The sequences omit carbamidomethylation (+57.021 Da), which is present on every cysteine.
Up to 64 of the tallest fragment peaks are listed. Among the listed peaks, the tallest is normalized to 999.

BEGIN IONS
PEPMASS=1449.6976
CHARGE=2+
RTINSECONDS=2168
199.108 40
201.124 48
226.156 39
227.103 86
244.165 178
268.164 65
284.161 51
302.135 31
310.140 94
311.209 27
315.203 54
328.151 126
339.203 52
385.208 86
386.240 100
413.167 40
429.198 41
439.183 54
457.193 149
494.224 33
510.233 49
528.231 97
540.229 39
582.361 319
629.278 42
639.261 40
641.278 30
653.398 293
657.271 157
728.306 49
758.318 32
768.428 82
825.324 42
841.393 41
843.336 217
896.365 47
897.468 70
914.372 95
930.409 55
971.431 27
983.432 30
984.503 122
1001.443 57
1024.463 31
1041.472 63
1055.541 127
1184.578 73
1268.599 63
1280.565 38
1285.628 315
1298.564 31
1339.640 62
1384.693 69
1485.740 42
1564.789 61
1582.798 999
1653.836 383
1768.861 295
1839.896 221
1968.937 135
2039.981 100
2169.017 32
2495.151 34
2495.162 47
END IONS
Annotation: int TP (199.11) | b(2) (201.12) | y(2)-H2O (226.16) | int PE (227.10) | y(2) (244.17) | int APV (268.16) | b(3)-H2O (284.16) | int TEA (302.14) | int TPE-H2O (310.14) | y(3) (315.20) | int TPE (328.15) | int APVA (339.20) | b(4)-H2O (385.21) | y(4) (386.24) | int EDAP (413.17) | int TTPE (429.20) | int PETE (457.19) | int PETEA (528.23) | y(6) (582.36) | y(7) (653.40) | int PETEAE (657.27) | y(8) (768.43) | b(8)-H2O (841.39) | y(9) (897.47) | y(10) (984.50) | b(10)-H2O (1041.47) | y(11) (1055.54) | y(12) (1184.58) | y(13)-NH3 (1268.60) | y(13) (1285.63) | b(13)-H2O (1298.56) | y(14) (1384.69) | y(15) (1485.74) | y(16)-H2O (1564.79) | y(16) (1582.80) | y(17) (1653.84) | y(18) (1768.86) | y(19) (1839.90) | y(20) (1968.94) | y(21) (2039.98) | y(22) (2169.02) | b(25)-H2O (2495.15)
What it could be:
1. VTTTPETEAEADAPTVTEASEDAPVAAPK 99%
PTMs: none; Molecular formula: C122H196N30O51; Calculated mass: 2897.3666 Da; Precursor error: +4.9 ppm; Share of listed intensity explained: 83%; Bonds covered: 21 of 28; Protein match: Plastid ribosomal protein L19 (LOC112273357, A0A2K1IVI1); Residues: 75-103; Peptide ends: one end was not made by the enzyme; Residues the ladder does not order: V1-T2, T3-T7, P24-V25, P28-K29

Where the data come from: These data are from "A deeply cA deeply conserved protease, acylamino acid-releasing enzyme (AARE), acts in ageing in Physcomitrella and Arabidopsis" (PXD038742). The enzyme used for digestion was trypsin. Run on Q Exactive.